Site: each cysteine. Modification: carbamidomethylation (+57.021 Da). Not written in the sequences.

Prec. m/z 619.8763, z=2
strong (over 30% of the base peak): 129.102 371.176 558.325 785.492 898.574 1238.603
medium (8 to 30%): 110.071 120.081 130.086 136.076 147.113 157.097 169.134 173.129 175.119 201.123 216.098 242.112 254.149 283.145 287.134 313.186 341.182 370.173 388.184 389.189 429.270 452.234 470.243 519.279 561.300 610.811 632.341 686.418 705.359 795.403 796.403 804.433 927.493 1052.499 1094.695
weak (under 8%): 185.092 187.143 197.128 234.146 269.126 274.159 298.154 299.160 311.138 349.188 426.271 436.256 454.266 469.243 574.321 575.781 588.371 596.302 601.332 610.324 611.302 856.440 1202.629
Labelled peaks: y1 (147.113), y6 (558.325), y7 (686.418), y8 (785.492), y9 (898.574), y11 (1094.695), b3 (242.112), b4 (341.182), b5 (454.266), y1-H2O (129.102), y1-NH3 (130.086), b5-H2O (436.256), a4 (313.186), a5 (426.271), internal GAS (216.098), internal GPV (254.149)
Candidate peptides: {"SGPVLVKPGASVK": 0.99}
Modified residues: none
Chemical formula: C56H99N15O16
Mass error: -1.1 ppm
Cleavages seen: 7 of 12
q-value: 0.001
Source protein: Immunoglobulin heavy variable V1-19 (Ighv1-19, A0A0A6YWX0)
Residues: 26-38
Protein's organism: Mus musculus
Cleavage: one end was not made by the enzyme
Residues whose order the peaks leave open: S1-G2, P8-V12

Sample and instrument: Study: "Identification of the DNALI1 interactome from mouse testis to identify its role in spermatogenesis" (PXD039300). The sample was prepared from Mus musculus. Sample conditions: material: testis; genotype: wild type; treatment: anti-DNALI1 immunoprecipitation; extract: anti-DNALI1 immunoprecipitate; method: Orbitrap Fusion HCD DDA. Digested with trypsin. Where isotope peaks gave a fragment's charge, it was converted to its singly charged m/z.